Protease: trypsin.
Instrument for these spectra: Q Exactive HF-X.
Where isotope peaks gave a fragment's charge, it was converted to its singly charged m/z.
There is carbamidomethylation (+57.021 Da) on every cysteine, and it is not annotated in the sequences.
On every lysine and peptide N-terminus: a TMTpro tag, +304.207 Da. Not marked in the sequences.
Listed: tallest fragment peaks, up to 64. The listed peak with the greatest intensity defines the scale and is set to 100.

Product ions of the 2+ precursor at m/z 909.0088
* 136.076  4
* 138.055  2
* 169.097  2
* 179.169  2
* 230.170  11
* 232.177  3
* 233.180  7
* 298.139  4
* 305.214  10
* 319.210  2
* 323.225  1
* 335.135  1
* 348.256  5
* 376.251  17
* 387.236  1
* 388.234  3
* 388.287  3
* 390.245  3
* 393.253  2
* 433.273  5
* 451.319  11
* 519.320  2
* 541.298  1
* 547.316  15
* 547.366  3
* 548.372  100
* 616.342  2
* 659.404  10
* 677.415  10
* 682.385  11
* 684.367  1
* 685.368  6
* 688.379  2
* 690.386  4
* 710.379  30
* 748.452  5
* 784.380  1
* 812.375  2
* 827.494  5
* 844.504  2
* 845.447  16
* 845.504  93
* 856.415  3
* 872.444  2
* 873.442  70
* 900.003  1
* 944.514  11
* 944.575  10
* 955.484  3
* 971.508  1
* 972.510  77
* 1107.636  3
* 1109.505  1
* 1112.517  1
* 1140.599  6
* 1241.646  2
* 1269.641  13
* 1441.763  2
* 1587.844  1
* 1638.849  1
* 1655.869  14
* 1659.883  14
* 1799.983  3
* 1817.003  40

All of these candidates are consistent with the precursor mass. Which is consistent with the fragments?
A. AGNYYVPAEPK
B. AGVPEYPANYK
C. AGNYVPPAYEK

Chosen: A (AGNYYVPAEPK). Number of matched b and y ions: 16 for A, 4 for B and 7 for C.

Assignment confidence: confident
Fragment assignments: 451.32: y1 | 548.37: y2 | 677.42: y3 | 748.45: y4 | 845.50: y5 | 944.58: y6 | 1107.64: y7 | 1441.76: y10 | 376.25: b1 | 433.27: b2 | 547.32: b3 | 710.38: b4 | 873.44: b5 | 972.51: b6 | 1140.60: b8 | 1269.64: b9 | 659.40: y3-H2O | 827.49: y5-H2O | 684.37: y9-NH3++ | 856.42: b5-NH3 | 955.48: b6-NH3 | 348.26: a1 | 519.32: a3 | 682.39: a4 | 845.45: a5 | 944.51: a6 | 1241.65: a9 | 900.00: parent-H2O++ | 1817.00: parent | 169.10: int(PA) | 298.14: int(PAE) | 335.14: int(GNY) | 136.08: imm Y | 305.21: cleaved tag